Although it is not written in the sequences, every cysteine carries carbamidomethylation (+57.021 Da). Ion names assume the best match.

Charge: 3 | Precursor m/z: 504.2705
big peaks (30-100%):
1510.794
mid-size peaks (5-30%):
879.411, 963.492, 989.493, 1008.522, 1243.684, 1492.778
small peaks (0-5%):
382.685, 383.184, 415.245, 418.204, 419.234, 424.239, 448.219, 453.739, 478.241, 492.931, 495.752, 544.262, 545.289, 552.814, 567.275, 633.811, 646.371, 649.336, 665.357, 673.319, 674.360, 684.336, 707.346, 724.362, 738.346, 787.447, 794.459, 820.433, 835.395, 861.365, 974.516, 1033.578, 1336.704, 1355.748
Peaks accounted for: 415.25 = y3-NH3, 419.23 = y6 2+, 478.24 = b4, 552.81 = y9 2+, 646.37 = a6, 674.36 = b6, 707.35 = y5-NH3, 787.45 = b7, 820.43 = y6-NH3, 1033.58 = y8, 1243.68 = y10-NH3, 1336.70 = b11
Rank 1: SYRAPVIYETRR 90%
Mods: none
Molecular formula: C67H107N21O19
Theoretical neutral mass: 1509.8052 Da
Precursor mass error: -10.3 ppm
Intensity explained: 14%
Bond coverage: 5 of 11
Residues whose order the peaks leave open: S1-R3, P5-V6, Y8-R11

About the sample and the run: The sample was taken from Flavobacterium johnsoniae. Outer membrane fractions of Flavobacterium johnsoniae wild type and lolA1 or lolB1 deletion strains grown in rich CYE medium were compared by label-free proteomics. The aim was to see which outer membrane proteins and lipoproteins, especially gliding and Type IX secretion components, depend on LolA1 and LolB1. Proteins were cut into peptides with trypsin. MS used: timsTOF Pro.